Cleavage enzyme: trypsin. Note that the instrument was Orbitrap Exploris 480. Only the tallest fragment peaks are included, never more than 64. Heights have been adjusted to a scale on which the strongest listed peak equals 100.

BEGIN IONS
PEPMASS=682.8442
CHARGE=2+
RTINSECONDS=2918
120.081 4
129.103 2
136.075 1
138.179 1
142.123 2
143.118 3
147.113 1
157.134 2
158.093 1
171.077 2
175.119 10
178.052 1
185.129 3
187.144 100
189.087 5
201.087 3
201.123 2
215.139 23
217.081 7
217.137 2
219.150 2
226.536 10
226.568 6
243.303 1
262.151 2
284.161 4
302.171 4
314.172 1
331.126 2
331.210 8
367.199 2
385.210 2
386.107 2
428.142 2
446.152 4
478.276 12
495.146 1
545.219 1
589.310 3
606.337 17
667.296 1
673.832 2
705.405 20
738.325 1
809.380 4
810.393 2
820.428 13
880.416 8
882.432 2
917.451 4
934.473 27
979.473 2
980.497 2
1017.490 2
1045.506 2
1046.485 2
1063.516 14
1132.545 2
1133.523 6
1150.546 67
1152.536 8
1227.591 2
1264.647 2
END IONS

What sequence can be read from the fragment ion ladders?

The neutral mass of the precursor (m/z 682.8442, 2+) is 1363.674 Da.

y series | from C-terminus | start H2O + H+ (19.018):
y1 175.119: +156.101 = R
y(n) 331.210: +156.091 = a gap, perhaps R, or G + V
y(n) 478.276: +147.066 = F
y(n) 606.337: +128.061 = Q
y(n) 705.405: +99.068 = V
y(n) 820.428: +115.023 = D
y(n) 934.473: +114.045 = N
y(n) 1063.516: +129.043 = E
y(n) 1150.546: +87.030 = S
Step from the last y ion to MH+: 214.14 = a gap, perhaps L/I + T

For the b series, read from the N-terminus and start from a proton (1.007):
b2 215.139: +214.132 = a gap, perhaps L/I + T
b3 302.171: +87.032 = S

Reading, N- to C-terminus: [214.132]SENDVQF[156.091]R (unresolved stretches are given as masses).

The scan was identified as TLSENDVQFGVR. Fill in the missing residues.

214.132: TL, 214.132 by calculation
156.091: GV, 156.090 by calculation
The whole peptide comes to 1363.673 Da, against 1363.674 measured.

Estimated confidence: 0.99
Interpreted peaks: 187.144 = a2 | 1150.546 = y10 | 934.473 = y8 | 215.139 = b2 | 705.405 = y6 | 606.337 = y5 | 1063.516 = y9 | 820.428 = y7 | 478.276 = y4 | 175.119 = y1 | 331.210 = y3 | 217.081 = internal-SE | 1133.523 = y10-NH3 | 189.087 = internal-SE-CO | 446.152 = internal-SEND | 120.081 = imm. F | 284.161 = b3-H2O | 302.171 = b3 | 917.451 = y8-NH3 | 589.310 = y5-NH3 | 1045.506 = y9-H2O | 1132.545 = y10-H2O | 673.832 = prec-H2O^2 | 201.123 = internal-LS | 1046.485 = y9-NH3 | 331.126 = internal-SEN | 158.093 = y1-NH3
Likely also present: LAEAVAAAEAEYR, 2+, precursor 682.35. Ions: 185.129 = b2 | 314.172 = b3 | 385.210 = b4 | 809.380 = y7 | 880.416 = y8